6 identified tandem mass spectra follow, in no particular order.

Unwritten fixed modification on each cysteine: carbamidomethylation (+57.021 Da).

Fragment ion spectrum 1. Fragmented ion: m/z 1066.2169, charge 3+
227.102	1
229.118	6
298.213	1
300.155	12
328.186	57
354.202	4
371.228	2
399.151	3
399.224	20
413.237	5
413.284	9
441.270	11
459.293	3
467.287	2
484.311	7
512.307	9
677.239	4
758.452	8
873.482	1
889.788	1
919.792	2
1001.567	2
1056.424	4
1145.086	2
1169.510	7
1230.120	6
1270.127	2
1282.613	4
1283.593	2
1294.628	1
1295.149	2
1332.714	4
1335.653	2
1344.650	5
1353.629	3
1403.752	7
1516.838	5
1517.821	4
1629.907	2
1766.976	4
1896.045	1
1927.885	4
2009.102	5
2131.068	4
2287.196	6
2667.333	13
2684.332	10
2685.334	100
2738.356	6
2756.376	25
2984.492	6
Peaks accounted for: 227.102 int. PE, 229.118 int. DI, 298.213 int. IIA, 300.155 int. DIA, 328.186 b3+, 371.228 y3-NH3+, 399.151 int. PEGD, 399.224 int. VDIA, 441.270 b4+, 459.293 y4+, 484.311 a5+, 512.307 b5+, 677.239 int. PEGDYD, 758.452 y7+, 873.482 y8+, 1001.567 y9+, 1230.120 y22++, 1332.714 y12+, 1403.752 y13+, 1516.838 y14+, 1629.907 y15+, 1766.976 y16+, 2009.102 y18+, 2287.196 y20+, 2667.333 y24-H2O+, 2685.334 y24+, 2738.356 b25+, 2756.376 y25+, 2984.492 y27+
Hits:
#1 LVDIAPEGDYDIEHIIATTEKDGNKAQLK 99%
Monoisotopic mass: 3195.6299 Da | Species: Nitrososphaera viennensis

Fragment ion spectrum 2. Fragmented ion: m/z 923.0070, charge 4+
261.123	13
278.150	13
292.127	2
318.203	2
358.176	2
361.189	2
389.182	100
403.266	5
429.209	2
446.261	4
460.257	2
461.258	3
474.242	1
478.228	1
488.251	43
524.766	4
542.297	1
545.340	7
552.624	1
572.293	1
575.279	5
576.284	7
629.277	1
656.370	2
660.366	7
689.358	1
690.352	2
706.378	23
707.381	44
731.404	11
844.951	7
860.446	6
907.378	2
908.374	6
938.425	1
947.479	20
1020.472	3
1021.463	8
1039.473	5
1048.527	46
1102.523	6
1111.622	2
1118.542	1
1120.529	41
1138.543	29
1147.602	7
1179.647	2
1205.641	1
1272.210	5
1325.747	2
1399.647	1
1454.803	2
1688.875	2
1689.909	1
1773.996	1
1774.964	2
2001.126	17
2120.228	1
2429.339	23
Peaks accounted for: 358.176 int. PPY, 403.266 y4+, 474.242 y10++, 524.766 y11++, 542.297 int. PPYAL, 545.340 y6+, 572.293 b5+, 660.366 y7+, 731.404 y8+, 844.951 y17++, 860.446 y9+, 947.479 y10+, 1048.527 y11+, 1111.622 b10+, 1147.602 y12+, 1179.647 b21++, 1454.803 b13+, 1688.875 y17+, 2001.126 b18+, 2429.339 b22+
Hits:
#1 VITEELAKQVLTEYGVKVPPYALVTSEADAAGKAK 90%
Monoisotopic mass: 3687.9975 Da | Species: Nitrososphaera viennensis

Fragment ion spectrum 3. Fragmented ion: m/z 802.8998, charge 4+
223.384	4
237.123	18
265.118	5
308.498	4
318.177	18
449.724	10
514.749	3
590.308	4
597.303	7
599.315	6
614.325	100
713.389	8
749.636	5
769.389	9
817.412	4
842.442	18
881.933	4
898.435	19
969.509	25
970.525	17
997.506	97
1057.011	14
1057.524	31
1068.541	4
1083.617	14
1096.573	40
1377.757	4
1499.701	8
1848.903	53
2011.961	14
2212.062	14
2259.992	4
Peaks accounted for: 237.123 int. TY-CO, 265.118 int. TY, 318.177 y3+, 449.724 b8++, 590.308 b11-H2O++, 597.303 y6-NH3+, 599.315 b11++, 614.325 y6+, 713.389 y7+, 769.389 b7+, 842.442 y8+, 898.435 b8+, 969.509 a9+, 970.525 y9+, 997.506 b9+, 1057.011 y18++, 1083.617 y10+, 1096.573 b10+, 1848.903 y16+, 2011.961 y17+, 2212.062 y19+
Hits:
#1 KSNRPADEVVTYSEQEYELKEVPAQGNK 90%
Monoisotopic mass: 3207.5684 Da | Species: Nitrososphaera viennensis

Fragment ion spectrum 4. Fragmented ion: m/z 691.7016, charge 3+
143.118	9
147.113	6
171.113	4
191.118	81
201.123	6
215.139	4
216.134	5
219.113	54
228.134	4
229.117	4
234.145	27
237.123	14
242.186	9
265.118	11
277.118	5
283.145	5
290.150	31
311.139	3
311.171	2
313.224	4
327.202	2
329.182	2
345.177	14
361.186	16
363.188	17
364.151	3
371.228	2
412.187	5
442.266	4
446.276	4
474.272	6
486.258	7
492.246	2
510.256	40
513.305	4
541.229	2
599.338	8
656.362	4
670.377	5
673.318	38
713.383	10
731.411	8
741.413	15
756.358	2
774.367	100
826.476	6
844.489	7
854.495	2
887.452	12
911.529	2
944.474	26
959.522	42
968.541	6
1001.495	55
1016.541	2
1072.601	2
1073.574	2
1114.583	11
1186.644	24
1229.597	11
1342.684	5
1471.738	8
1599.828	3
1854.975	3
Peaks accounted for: 143.118 int. LG-CO, 147.113 y1+, 171.113 int. LG, 191.118 a2+, 201.123 int. LD-CO, 215.139 int. IT, 216.134 y2-H2O+, 219.113 b2+, 228.134 int. LGG, 229.117 int. LD, 234.145 y2+, 237.123 int. TY-CO, 242.186 int. LK, 265.118 int. TY, 277.118 int. FE, 283.145 int. YF-CO, 290.150 b3+, 311.139 int. YF, 313.224 int. ALK, 329.182 int. GGIT, 345.177 y3-H2O+, 361.186 b4+, 363.188 y3+, 364.151 int. FES, 371.228 int. LKE, 412.187 int. TYF, 442.266 int. ALKE, 446.276 a5+, 474.272 b5+, 486.258 int. KELD, 492.246 y4-H2O+, 510.256 y4+, 541.229 int. TYFE, 673.318 y5+, 731.411 b7+, 756.358 y6-H2O+, 774.367 y6+, 826.476 b8-H2O+, 844.489 b8+, 887.452 y7+, 944.474 y8+, 959.522 b9+, 1001.495 y9+, 1072.601 b10+, 1114.583 y10+, 1186.644 b12+, 1229.597 y11+, 1342.684 y12+, 1471.738 y13+, 1599.828 y14+, 1854.975 y17+
Hits:
#1 AFAALKELDLGGITYFESK 99%
Monoisotopic mass: 2072.0830 Da | Species: Nitrososphaera viennensis

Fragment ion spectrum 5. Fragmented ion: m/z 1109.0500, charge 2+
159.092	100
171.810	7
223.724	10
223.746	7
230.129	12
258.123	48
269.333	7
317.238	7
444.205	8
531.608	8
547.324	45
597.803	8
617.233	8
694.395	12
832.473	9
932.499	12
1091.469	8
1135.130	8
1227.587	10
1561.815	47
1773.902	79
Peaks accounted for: 159.092 Imm-W, 230.129 a2+, 258.123 b2+, 444.205 b3+, 547.324 y5+, 694.395 y6+, 932.499 y8+, 1561.815 y13+, 1773.902 y15+
Hits:
#1 WAWPDPQQYLTHFPGFVK 90%
Monoisotopic mass: 2216.0843 Da | Species: Nitrososphaera viennensis

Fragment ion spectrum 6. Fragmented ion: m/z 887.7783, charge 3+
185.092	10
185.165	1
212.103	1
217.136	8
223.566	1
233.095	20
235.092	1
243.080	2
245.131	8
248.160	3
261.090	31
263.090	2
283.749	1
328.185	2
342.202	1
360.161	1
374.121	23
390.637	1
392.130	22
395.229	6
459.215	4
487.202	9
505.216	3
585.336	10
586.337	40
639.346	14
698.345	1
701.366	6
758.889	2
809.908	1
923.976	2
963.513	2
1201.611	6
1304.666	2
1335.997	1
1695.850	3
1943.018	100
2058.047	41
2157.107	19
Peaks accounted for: 185.092 int. PS, 212.103 int. NP, 217.136 int. ML-CO, 233.095 a2+, 235.092 int. MM-CO, 243.080 b2-H2O+, 245.131 int. ML, 248.160 y2+, 261.090 b2+, 263.090 int. MM, 328.185 int. LVD, 374.121 b3-H2O+, 392.130 b3+, 395.229 y3+, 487.202 b4-H2O+, 505.216 b4+, 639.346 y5+, 1943.018 y17+, 2058.047 y18+, 2157.107 y19+
Hits:
#1 EMMLVDPSIGFFRAEGKNPFFTK 90%
Monoisotopic mass: 2660.3131 Da | Species: Nitrososphaera viennensis

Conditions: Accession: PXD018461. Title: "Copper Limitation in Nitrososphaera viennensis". The biological source of the sample is Nitrososphaera viennensis EN76. Proteins were digested with trypsin. The mass spectrometer was Q Exactive Plus. Fragment peaks have been charge-reduced to 1+ wherever their charge could be determined.